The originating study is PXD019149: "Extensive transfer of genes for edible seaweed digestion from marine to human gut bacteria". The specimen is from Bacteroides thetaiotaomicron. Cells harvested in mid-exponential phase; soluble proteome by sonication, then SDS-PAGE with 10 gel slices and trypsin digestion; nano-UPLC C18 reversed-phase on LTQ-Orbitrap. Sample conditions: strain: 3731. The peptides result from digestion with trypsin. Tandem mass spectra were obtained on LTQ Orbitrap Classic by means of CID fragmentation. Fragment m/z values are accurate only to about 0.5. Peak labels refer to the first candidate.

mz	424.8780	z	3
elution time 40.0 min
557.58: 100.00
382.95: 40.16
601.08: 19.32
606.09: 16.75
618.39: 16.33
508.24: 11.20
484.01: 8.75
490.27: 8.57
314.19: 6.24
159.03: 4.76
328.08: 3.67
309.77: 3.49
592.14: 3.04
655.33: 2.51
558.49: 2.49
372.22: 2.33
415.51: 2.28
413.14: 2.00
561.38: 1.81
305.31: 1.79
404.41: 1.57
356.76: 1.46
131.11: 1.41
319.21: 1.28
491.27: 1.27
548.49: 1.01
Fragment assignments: {"561.38": "y(5)+", "618.39": "y(6)+ +G", "309.77": "y(6)++", "382.95": "y(7)++ +F", "508.24": "b(4)+", "655.33": "b(5)+ +F", "328.08": "b(5)++", "314.19": "y(3)-NH3+", "490.27": "b(4)-H2O+", "491.27": "b(4)-H2O+ isotope"}
Candidates, best first:
1. KYDTFGDDALK - 0.90
Modified residues: none | Formula: C57H85N13O20 | Calculated monoisotopic mass: 1271.6034 Da | Intensity explained: 36% | Backbone bonds with an ion: 3 of 10 | Precursor neutral mass: 1271.612 Da | Residues whose order the peaks leave open: K1-T4, D7-K11